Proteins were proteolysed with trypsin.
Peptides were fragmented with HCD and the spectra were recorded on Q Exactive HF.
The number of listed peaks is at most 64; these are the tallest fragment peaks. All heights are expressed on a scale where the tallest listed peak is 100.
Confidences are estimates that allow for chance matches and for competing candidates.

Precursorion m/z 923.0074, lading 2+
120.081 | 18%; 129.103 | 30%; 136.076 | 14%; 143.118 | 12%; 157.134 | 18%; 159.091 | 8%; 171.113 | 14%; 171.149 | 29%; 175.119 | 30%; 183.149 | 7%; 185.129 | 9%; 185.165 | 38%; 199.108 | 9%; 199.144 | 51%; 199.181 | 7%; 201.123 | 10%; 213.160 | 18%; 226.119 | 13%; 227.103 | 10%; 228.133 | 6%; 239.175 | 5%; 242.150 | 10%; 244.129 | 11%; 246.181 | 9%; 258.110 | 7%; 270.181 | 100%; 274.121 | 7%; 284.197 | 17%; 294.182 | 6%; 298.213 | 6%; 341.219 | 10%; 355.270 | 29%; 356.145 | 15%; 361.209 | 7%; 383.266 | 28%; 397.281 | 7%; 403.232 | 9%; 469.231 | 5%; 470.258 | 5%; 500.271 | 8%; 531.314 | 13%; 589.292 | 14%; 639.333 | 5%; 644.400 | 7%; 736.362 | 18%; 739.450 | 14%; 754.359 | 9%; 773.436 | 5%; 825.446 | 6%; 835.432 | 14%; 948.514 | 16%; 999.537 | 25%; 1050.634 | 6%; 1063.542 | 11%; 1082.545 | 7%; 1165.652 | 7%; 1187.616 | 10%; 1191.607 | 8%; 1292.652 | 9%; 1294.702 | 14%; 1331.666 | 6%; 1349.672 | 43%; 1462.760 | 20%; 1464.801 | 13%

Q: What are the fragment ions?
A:
- y1 +R, 175.119
- y3 +ID, 403.232
- y5 +GE, 589.292
- y6 +F, 736.362
- y7 +V, 835.432
- y8 +I, 948.514
- y9 +D, 1063.542
- y10 +Q, 1191.607
- y11 +T, 1292.652
- y12 +G, 1349.672
- y13 +I, 1462.760
- b2 +VV, 199.144
- b3 +A, 270.181
- b4 +I, 383.266
- y12-18, 1331.666
- a2, 171.149
- a4, 355.270
- int VA-28, 143.118
- int AI-28, 157.134
- int VA, 171.113
- int AI, 185.129
- int IV-28, 185.165
- int IV, 213.160
- int VAI, 284.197
- int AII, 298.213
- int VAII, 397.281
- imm. F, 120.081

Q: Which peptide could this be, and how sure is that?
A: VVAIIGTQDIVFGEIDR 0.99

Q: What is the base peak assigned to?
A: m/z 270.181, ion b3, the first 3 residues (VVA), charge 1+.

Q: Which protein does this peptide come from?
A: NADH dehydrogenase [ubiquinone] iron-sulfur protein 2, mitochondrial (Ndufs2, Q91WD5), residues 447 to 463.

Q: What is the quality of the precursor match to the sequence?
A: theoretical_mz=923.0095; error=-2.2 ppm.

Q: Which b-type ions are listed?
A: b2, b3 and b4.